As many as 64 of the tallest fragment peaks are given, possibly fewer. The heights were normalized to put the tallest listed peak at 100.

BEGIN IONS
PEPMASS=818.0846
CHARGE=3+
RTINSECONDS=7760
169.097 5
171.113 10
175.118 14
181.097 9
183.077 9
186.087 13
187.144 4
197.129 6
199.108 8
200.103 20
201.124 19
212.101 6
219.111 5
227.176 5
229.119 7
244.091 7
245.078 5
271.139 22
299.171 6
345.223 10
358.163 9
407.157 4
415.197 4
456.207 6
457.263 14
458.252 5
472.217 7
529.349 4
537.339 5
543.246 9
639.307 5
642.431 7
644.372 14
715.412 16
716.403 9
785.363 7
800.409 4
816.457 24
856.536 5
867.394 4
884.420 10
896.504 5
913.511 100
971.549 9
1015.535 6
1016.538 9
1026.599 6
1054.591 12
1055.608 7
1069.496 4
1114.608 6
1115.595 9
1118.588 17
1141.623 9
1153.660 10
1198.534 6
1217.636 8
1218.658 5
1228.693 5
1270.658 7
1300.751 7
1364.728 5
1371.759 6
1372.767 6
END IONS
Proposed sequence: DIWGAGQGVGQIEDIPTAGEIVAR
Confidence: almost certain, 99%
Calculated monoisotopic mass: 2451.2394 Da
Precursor error: -3.0 ppm
Backbone bonds with an ion: 16 of 23
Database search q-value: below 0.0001
Source protein: 2-nitropropane dioxygenase (nppD, Q1LRW8)
Position in protein: 286-309
Species: Cupriavidus metallidurans
Neutral mass: 2451.232 Da
Ion assignments: 175.118 -> y1 +R, 345.223 -> y3 +VA, 644.372 -> y6 +GEI, 715.412 -> y7 +A, 816.457 -> y8 +T, 913.511 -> y9 +P, 457.263 -> y9²⁺, 1026.599 -> y10 +I, 1141.623 -> y11 +D, 1270.658 -> y12 +E, 229.119 -> b2 +DI, 415.197 -> b3 +W, 472.217 -> b4 +G, 543.246 -> b5 +A, 785.363 -> b8 +GQG, 884.420 -> b9 +V, 1069.496 -> b11 +GQ, 867.394 -> b9-NH3, 201.124 -> a2, 171.113 -> int(VA), 181.097 -> int(PT-H2O), 186.087 -> int(GQ), 199.108 -> int(PT), 245.078 -> int(ED), 299.171 -> int(GQI), 358.163 -> int(IED), 456.207 -> int(PTAGE)

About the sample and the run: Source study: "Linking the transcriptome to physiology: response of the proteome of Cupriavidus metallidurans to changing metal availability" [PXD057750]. The sample is from Cupriavidus metallidurans CH34. The sample: medium: Tris-buffered mineral salt medium with sodium gluconate. Proteolytic enzyme: trypsin. MS/MS on Orbitrap Exploris 480, fragmentation by HCD.